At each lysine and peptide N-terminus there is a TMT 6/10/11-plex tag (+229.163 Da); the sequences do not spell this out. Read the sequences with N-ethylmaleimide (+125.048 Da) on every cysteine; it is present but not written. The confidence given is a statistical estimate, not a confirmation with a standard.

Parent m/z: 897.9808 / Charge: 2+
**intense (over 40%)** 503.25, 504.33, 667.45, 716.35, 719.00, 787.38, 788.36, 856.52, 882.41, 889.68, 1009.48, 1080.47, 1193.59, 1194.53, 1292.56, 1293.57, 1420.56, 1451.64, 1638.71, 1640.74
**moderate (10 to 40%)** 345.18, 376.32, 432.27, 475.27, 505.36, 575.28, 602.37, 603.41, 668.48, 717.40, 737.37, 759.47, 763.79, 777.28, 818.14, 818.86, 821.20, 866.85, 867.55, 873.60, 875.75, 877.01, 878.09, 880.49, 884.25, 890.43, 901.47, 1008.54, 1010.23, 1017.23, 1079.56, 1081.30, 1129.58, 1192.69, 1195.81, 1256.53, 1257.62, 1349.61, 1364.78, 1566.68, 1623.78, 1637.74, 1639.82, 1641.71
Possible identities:
- DSAVNAICYGAK	0.99
Modifications: only the fixed ones
Formula: C73[13C]8H129N17[15N]2O24S
Mass error: +4.6 ppm
Cleavages seen: 9 of 11
Protein: H/ACA ribonucleoprotein complex subunit DKC1 (Dkc1, Q9ESX5)
Position in protein: 303-314
Protein's organism: Mus musculus
Ion assignments:
m/z 345.18: b1+
m/z 376.32: y1+
m/z 432.27: b2+
m/z 475.27: a3+
m/z 503.25: b3+
m/z 504.33: y3+
m/z 505.36: y3+ iso1
m/z 602.37: b4+
m/z 667.45: y4+
m/z 668.48: y4+ iso1
m/z 716.35: b5+
m/z 787.38: b6+
m/z 788.36: b6+ iso1
m/z 1008.54: y6+
m/z 1079.56: y7+
m/z 1193.59: y8+
m/z 1292.56: y9+
m/z 1293.57: y9+ iso1

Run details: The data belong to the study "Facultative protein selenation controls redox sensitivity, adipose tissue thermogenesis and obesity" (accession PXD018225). Sample species: Mus musculus. The protein sample was treated with trypsin for digestion. Acquisition: CID on LTQ Orbitrap Velos. Low-resolution MS/MS; allow 0.5 m/z on fragment masses.